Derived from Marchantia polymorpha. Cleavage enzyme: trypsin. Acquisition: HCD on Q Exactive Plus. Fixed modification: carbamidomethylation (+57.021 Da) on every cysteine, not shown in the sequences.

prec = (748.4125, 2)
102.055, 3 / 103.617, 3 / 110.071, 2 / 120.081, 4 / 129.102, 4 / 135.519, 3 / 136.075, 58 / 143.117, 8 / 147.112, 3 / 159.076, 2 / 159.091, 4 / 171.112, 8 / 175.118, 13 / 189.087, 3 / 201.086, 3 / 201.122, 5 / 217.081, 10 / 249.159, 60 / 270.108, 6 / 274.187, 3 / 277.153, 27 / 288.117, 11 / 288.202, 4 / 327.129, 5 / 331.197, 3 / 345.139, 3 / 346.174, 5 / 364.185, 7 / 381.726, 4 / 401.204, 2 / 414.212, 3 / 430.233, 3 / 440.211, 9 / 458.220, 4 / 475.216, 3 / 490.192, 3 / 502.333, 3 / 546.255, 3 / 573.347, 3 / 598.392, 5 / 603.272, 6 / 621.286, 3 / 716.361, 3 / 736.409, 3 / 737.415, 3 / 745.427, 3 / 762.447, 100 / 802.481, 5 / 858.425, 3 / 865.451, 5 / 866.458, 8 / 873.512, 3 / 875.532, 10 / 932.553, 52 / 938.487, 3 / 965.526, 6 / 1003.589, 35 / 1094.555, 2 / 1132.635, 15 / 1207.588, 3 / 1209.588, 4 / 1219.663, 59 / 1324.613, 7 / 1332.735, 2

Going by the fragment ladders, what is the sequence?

Taking the precursor at m/z 748.4125 with its charge of 2+, we get a neutral mass of 1494.810 Da.

y ions in order from the C-terminus, measured from water plus a proton (19.018):
y1 175.118: +156.100 = R
y2 288.202: +113.084 = L/I
y4 502.333: +214.131 = a gap that fits L/I + T (order open)
y6 762.447: +260.114 = a gap that fits L/I + M(+15.99), or P + Y (order open)
y7 875.532: +113.085 = L/I
y8 932.553: +57.021 = G
y9 1003.589: +71.036 = A
y10 1132.635: +129.046 = E
y11 1219.663: +87.028 = S
y12 1332.735: +113.072 = L/I
The whole peptide (MH+) lies 163.08 above the last y ion, matching Y

b series, N-terminal end first, starting from the mass of a proton (1.007):
b2 277.153: +276.146 = a gap that fits L/I + Y (order open)
b3 364.185: +87.032 = S
b ion 621.286: +257.101 = a gap that fits A + W, or C(+57.02) + P, or E + Q (order open)

These steps get as far as YLSEAGL[gap 260.114][gap 214.131]LR, leaving the gaps open. Each L may be isoleucine.

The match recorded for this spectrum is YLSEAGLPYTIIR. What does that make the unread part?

Gap 260.114 -> PY (260.116)
Gap 214.131 -> TI (214.132)
Total: 1494.808 Da calculated, 1494.810 Da from the precursor.

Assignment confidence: 99%
Fragment matches:
102.055 → Imm-E
136.075 → Imm-Y
143.117 → internal GL-CO
171.112 → internal GL
175.118 → y1
189.087 → internal SE-CO
201.086 → internal EA
201.122 → internal LS
217.081 → internal SE
249.159 → a2
270.108 → internal SEA-H2O
277.153 → b2
288.117 → internal SEA
288.202 → y2
345.139 → internal SEAG
346.174 → b3-H2O
364.185 → b3
381.726 → y6++
401.204 → internal LSEA
475.216 → b4-H2O
502.333 → y4
546.255 → b5-H2O
603.272 → b6-H2O
621.286 → b6
716.361 → b7-H2O
745.427 → y6-NH3
762.447 → y6
875.532 → y7
932.553 → y8
1003.589 → y9
1132.635 → y10
1219.663 → y11
1332.735 → y12